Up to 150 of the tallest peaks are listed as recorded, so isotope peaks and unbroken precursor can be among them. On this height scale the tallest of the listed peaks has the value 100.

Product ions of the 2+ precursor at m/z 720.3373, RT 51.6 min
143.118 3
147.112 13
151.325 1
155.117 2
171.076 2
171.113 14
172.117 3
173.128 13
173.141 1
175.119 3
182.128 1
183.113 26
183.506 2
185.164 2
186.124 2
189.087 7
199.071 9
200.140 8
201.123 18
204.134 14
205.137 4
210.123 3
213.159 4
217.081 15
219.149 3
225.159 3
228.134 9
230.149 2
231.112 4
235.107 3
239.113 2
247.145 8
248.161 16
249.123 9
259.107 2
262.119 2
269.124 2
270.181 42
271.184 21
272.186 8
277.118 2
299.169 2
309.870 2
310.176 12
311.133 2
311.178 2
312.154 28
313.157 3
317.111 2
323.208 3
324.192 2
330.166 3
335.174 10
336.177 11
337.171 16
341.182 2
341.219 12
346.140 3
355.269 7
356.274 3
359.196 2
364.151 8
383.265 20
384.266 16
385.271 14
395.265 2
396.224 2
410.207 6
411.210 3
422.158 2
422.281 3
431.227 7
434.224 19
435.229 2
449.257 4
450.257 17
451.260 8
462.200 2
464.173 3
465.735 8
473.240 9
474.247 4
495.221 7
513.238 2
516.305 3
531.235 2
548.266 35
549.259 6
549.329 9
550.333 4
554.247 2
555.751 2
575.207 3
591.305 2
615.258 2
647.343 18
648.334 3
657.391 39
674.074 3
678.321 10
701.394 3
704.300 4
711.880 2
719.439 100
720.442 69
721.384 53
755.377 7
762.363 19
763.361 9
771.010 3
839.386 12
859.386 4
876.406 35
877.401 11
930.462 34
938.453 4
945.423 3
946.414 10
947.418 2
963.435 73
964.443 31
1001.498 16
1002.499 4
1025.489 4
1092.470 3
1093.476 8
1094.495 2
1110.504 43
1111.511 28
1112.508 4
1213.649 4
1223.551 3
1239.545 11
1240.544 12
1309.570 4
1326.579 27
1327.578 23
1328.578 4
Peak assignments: y9 = 963.435; y10 = 1110.504; y8 = 876.406; y5 = 548.266; y9 13C = 964.443; y10 13C = 1111.511; b3-H2O = 312.154; y12 = 1326.579; b2-H2O = 183.113; y12 13C = 1327.578; y4 = 434.224; y7 = 762.363; b2 = 201.123; y2 = 248.161; internal SE = 217.081; a2 = 173.128; y1 = 147.112; y11 13C = 1240.544; y11 = 1239.545; y9-NH3 = 946.414; internal SE-H2O = 199.071; internal EF-CO = 249.123; y7 13C = 763.361; y10-NH3 = 1093.476; internal SEF = 364.151; internal SE-CO = 189.087; y8-NH3 = 859.386; y10 13C2 = 1112.508; y12 13C2 = 1328.578; y9-H2O = 945.423; b3 = 330.166; b3-H2O 13C = 313.157; internal FS = 235.107; internal SEF-H2O = 346.140; internal FSND = 464.173; y5-NH3 = 531.235; y9-NH3 13C = 947.418; y3-H2O = 359.196; y4 13C = 435.229; y10^2 = 555.751; internal SND = 317.111; y2-H2O = 230.149; internal EF = 277.118; internal EF-H2O = 259.107
Call: ISEFSNDVNGETK - very high
Mods: none; Chemical formula: C60H94N16O25; Explained intensity: 42%; Cleavages seen: 10 of 12; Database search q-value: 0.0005; From protein: BEN domain containing 7 (Bend7, A0ABK0L479); Location: 29-41; Precursor neutral mass: 1438.660 Da

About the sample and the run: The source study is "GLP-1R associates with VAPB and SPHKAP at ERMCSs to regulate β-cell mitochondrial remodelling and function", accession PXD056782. The analysed material came from Rattus norvegicus. Digestion was done with trypsin. MS2 spectra: HCD, acquired on Q Exactive.